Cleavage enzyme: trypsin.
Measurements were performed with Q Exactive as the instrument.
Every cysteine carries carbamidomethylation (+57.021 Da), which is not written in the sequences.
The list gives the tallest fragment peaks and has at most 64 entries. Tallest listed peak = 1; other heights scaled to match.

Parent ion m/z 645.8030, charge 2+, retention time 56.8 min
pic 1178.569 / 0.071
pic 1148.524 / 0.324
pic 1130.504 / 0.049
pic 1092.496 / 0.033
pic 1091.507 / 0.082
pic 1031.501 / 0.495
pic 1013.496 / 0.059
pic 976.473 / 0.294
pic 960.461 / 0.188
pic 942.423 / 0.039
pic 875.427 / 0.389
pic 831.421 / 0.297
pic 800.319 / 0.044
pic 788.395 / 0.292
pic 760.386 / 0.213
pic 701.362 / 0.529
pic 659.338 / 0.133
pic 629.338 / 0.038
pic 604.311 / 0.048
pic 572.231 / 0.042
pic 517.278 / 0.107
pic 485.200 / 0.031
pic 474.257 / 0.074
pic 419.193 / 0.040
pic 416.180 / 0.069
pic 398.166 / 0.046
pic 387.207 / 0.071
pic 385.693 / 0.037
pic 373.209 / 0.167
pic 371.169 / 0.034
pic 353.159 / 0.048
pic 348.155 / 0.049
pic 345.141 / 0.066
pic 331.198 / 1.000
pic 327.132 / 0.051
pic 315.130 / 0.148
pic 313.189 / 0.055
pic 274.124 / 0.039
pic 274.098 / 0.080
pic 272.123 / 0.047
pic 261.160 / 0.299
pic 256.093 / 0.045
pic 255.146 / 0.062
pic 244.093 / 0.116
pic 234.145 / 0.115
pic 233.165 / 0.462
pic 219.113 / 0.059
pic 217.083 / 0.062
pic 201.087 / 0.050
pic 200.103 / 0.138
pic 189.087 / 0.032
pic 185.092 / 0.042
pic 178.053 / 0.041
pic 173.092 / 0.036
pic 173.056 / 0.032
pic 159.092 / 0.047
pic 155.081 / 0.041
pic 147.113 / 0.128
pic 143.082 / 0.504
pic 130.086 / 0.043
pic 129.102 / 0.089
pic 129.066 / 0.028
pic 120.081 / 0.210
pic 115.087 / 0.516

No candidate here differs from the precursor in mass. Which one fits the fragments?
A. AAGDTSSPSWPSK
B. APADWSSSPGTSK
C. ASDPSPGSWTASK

The answer is A.

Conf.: almost certain, 99%
Assigned peaks: y1 = 147.11, y2 = 234.15, y3 = 331.20, y4 = 517.28, y5 = 604.31, y6 = 701.36, y7 = 788.40, y8 = 875.43, y9 = 976.47, y10 = 1091.51, y11 = 1148.52, b2 = 143.08, b3 = 200.10, b4 = 315.13, b5 = 416.18, y1-H2O = 129.10, y1-NH3 = 130.09, y3-H2O = 313.19, y7-H2O²⁺ = 385.69, y11-H2O = 1130.50, b5-H2O = 398.17, b6-H2O = 485.20, b7-H2O = 572.23, a2 = 115.09, internal AG = 129.07, internal GD = 173.06, internal SP = 185.09, internal TS = 189.09, internal DT = 217.08, internal AGD = 244.09, internal SSP = 272.12, internal AGDT = 345.14, immonium W = 159.09
Apparently also in the isolation window: IFAEATGQTPEK/2 at m/z 646.33, with b2 = 261.16, y3 = 373.21, y4 = 474.26, y6 = 659.34, y7 = 760.39, y8 = 831.42, y9 = 960.46, y10 = 1031.50, y11 = 1178.57